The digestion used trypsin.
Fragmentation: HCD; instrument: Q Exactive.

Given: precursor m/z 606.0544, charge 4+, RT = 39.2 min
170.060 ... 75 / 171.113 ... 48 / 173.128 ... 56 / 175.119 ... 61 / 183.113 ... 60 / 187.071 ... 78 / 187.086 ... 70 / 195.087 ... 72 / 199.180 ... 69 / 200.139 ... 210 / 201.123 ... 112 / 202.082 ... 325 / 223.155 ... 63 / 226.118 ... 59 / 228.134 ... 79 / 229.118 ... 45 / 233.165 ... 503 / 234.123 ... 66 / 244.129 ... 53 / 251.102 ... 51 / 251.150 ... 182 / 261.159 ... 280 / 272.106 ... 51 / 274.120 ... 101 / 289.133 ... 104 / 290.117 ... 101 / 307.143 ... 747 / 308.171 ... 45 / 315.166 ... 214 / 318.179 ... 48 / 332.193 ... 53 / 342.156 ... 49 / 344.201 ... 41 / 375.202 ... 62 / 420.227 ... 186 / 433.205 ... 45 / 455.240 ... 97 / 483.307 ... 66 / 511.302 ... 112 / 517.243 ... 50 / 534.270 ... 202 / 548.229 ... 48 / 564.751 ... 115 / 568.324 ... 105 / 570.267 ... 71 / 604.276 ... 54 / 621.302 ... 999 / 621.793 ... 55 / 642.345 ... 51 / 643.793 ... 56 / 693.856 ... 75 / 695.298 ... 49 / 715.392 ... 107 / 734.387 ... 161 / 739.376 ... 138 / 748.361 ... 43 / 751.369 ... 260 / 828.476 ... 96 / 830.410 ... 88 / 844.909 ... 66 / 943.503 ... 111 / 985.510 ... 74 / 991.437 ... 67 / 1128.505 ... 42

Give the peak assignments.
y2 +C(cam)K 307.143; y3 +I 420.227; y4 +N 534.270; y5 +S 621.302; y6 +L 734.387; b2 +FI 261.159; b4 +IH 511.302; b5 +G 568.324; b6 +F 715.392; b7 +I 828.476; b8 +D 943.503; b12^2+ 693.856; b13^2+ +D 751.369; y2-H2O 289.133; y2-NH3 290.117; y4-NH3 517.243; y5-NH3 604.276; a2 233.165; a4 483.307; internal LS-CO 173.128; internal LS-H2O 183.113; internal GE 187.071; internal HG 195.087; internal NI-CO 200.139; internal LS 201.123; internal SN 202.082; internal IH-CO 223.155; internal NI 228.134; internal ID 229.118; internal DK 244.129; internal IH 251.150; internal IC(cam) 274.120; internal IHG 308.171; internal KGE 315.166; internal GFI 318.179; internal HGF 342.156; internal GFID 433.205; internal IHGF 455.240

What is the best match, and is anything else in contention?
FIIHGFIDKGEEDWLSNIC(cam)K - confident

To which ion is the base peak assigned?
m/z 621.302 represents y5, namely the last 5 residues (SNICK), charge 1+.

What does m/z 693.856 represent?
m/z 693.856 = b12^2+; the first 12 residues (FIIHGFIDKGEE), charge 2+.

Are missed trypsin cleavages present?
Missed cleavage count: 1; located after K9.